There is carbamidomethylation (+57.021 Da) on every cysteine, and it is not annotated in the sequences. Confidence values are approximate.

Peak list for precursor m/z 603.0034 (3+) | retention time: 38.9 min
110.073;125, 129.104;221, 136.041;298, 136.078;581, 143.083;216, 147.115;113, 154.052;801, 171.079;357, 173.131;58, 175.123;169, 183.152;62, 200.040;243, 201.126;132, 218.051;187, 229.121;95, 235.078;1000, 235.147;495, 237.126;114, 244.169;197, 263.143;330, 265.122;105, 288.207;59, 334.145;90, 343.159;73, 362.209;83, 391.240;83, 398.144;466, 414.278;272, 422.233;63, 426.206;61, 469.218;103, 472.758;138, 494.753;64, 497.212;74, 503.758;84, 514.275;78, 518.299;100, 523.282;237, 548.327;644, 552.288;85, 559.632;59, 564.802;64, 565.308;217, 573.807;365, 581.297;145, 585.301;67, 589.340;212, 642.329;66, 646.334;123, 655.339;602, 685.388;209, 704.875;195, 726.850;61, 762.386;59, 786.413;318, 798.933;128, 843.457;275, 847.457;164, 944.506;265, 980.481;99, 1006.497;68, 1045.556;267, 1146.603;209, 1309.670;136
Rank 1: IPTIVHEQNSVAGVTNK
Conf.: strong, 90%
Mods: none
Formula: C78H131N23O26
Calculated monoisotopic mass: 1805.9636 Da
Mass error: +13.7 ppm
Intensity explained: 13%
Cleavages seen: 8 of 16
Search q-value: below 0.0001
Taxon: Carnobacterium divergens
Observed mass: 1805.988 Da
Order not shown by the fragments: T3-V5, E7-V11, G13-V14, T15-N16
Peak annotations:
129.104 → y1-H2O
565.308 → y16+++
589.340 → y6
1146.603 → y11
847.457 → y16++
798.933 → y15++
110.073 → imm H
147.115 → y1
518.299 → y5
362.209 → y3
642.329 → y12++
183.152 → a2
Likely co-fragmented peptide: SM[Oxidation]YVYTTTGTHPYLR, charge 3, m/z 602.63; its peaks: y1 175.123, b2 235.078, y2 288.207, b3 398.144, b4 497.212, y4 548.327, y5 685.388, y7 843.457, y8 944.506, y9 1045.556, y11 1309.670

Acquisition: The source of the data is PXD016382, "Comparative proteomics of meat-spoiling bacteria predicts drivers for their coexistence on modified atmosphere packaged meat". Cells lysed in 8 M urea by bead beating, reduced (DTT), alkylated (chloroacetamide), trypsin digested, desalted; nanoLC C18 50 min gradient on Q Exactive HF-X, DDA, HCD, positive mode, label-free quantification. Sample conditions: material: bacterial cells; medium: meat simulation medium; time: exponential growth phase. The protease used was trypsin. Instrument = Q Exactive HF-X; fragmentation = HCD.